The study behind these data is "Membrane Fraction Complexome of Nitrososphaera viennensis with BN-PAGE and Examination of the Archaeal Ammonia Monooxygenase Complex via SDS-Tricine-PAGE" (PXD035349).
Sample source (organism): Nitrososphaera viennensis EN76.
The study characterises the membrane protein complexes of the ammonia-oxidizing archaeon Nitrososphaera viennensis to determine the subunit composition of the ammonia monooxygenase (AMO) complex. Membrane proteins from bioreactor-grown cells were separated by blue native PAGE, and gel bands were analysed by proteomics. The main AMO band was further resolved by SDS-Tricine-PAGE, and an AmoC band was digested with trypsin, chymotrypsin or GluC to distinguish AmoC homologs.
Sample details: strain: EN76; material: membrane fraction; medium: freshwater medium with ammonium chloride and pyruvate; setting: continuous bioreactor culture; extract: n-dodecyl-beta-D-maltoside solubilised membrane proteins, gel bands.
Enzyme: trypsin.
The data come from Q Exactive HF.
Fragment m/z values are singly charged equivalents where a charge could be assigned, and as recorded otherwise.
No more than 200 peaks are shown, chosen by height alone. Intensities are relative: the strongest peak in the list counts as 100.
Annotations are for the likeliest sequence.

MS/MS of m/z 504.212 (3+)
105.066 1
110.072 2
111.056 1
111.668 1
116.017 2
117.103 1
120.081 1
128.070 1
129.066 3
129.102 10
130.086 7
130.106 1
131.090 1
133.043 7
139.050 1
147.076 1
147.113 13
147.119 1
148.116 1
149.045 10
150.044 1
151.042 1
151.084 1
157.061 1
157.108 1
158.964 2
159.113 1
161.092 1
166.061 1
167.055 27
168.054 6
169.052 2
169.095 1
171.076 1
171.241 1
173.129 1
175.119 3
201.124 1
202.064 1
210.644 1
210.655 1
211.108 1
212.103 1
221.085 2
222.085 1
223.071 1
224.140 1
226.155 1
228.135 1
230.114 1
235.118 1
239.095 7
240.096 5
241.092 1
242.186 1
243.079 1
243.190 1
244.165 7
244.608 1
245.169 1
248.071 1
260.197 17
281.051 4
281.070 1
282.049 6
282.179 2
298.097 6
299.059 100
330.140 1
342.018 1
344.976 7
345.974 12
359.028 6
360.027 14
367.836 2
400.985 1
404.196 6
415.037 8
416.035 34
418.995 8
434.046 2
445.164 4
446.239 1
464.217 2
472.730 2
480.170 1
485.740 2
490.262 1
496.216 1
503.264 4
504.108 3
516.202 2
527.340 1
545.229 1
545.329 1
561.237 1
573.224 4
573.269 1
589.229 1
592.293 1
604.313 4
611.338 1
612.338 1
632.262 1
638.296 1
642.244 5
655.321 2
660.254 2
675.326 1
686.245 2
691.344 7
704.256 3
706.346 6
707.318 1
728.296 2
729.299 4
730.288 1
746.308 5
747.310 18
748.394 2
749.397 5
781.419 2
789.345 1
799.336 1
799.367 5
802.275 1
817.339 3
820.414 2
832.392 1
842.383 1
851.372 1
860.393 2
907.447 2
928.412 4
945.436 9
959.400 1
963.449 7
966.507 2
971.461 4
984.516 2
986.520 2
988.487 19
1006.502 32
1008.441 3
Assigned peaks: 147.113 = y1 +K; 244.165 = y2 +P; 404.196 = y3 +C[+57.0215]; 604.313 = y5 +TV; 691.344 = y6 +S; 851.372 = y7 +C[+57.0215]; 298.097 = b2 +C[+57.0215]H; 445.164 = b3 +F; 516.202 = b4 +A; 573.224 = b5 +G; 660.254 = b6 +S; 129.102 = y1-H2O; 130.086 = y1-NH3; 226.155 = y2-H2O; 642.244 = b6-H2O; 802.275 = b7-H2O; 133.043 = a1; 545.229 = a5; 632.262 = a6; 110.072 = imm. H; 120.081 = imm. F; 130.106 = y1-H2O isotope; 131.090 = y1-NH3 isotope; 148.116 = y1 isotope; 245.169 = y2 isotope
Candidate: C[+57.0215]HFAGSC[+57.0215]STVC[+57.0215]PK (prob. 0.90)
Elemental formula: C61H95N19O20S3; Theoretical neutral mass: 1509.6163 Da; Matched intensity: 16%; Bonds covered: 10 of 12; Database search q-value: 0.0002; Protein's organism: Nitrososphaera viennensis; Order not shown by the fragments: C1-H2, T9-V10